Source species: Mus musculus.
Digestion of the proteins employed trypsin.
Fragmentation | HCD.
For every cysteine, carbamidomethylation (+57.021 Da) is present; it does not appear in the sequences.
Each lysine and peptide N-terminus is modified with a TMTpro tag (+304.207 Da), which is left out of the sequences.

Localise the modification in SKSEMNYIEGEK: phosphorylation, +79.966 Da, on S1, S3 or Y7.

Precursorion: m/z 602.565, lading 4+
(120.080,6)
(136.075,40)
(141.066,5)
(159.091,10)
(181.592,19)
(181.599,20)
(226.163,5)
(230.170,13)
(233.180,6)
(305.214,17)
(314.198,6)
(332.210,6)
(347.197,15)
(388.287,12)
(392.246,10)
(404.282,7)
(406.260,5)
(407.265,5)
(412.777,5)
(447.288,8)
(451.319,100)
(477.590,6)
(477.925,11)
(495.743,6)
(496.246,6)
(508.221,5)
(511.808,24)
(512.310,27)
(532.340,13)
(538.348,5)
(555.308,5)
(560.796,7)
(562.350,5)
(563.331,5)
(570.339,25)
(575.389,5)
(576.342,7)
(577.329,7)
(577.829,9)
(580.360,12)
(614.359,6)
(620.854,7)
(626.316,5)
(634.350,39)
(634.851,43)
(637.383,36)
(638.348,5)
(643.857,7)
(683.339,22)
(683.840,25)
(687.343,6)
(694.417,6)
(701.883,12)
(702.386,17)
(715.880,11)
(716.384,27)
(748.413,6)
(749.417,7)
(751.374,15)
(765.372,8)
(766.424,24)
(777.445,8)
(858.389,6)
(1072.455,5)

A modification at S3 accounts for b1 at 392.246 and b2^2 at 412.777, whereas one at S1 does not. Supporting ion data: b4^2 at 560.796, b5^2 at 626.316 and b6^2 at 683.339. Fit: S3, not Y7. Modification site S3, peptide SKS[+79.9663]EMNYIEGEK.

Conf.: 98%
Fragment annotation:
immonium Y 136.08
y1^2 226.16
whole tag 305.21
b1 392.25
b2^2 412.78
b3-H3PO4^2 447.29
y1 451.32
b4-H3PO4^2 511.81
b4-H3PO4^2 iso1 512.31
b4^2 560.80
y2-H2O 562.35
y2-NH3 563.33
b5-H3PO4^2 577.33
b5-H3PO4^2 iso1 577.83
y2 580.36
b5^2 626.32
b6-H3PO4^2 634.35
b6-H3PO4^2 iso1 634.85
y3 637.38
b6^2 683.34
b6^2 iso1 683.84
b7-H3PO4^2 715.88
y4-H2O 748.41
y4 766.42